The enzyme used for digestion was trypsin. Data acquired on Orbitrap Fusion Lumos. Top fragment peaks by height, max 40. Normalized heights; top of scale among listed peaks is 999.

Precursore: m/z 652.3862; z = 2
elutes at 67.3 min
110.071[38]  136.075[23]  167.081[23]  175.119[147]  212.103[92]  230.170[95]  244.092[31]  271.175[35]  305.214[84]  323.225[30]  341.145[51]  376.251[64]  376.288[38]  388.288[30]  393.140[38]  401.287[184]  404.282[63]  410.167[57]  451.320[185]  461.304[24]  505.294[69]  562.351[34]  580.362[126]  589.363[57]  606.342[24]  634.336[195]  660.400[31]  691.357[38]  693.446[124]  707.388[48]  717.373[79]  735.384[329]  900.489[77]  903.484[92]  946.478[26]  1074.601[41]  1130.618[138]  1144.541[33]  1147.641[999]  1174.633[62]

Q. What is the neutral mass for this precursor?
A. The m/z less the proton mass (1.00728), all multiplied by 2, is 1302.758 Da.

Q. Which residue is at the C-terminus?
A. Arginine (R)

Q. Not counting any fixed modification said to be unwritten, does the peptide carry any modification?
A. Yes, it is modified: a TMTpro tag on the N-terminus.

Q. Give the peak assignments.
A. 401.287 = y3 | 175.119 = y1 | 903.484 = b6 | 305.214 = intact tag | 900.489 = y8 | 404.282 = b1 | 589.363 = b3 | 376.288 = a1 | 271.175 = y2-NH3 | 660.400 = b4 | 461.304 = b2

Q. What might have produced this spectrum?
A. (+304.21)-VGQAQDILR (99%)
Likely also present: (+304.21)-AEETPNESVLEK(+304.21) [z=3] - 451.320 = y1 | 505.294 = b2 | 580.362 = y2 | 634.336 = b3 | 693.446 = y3 | 735.384 = b4 | 946.478 = b6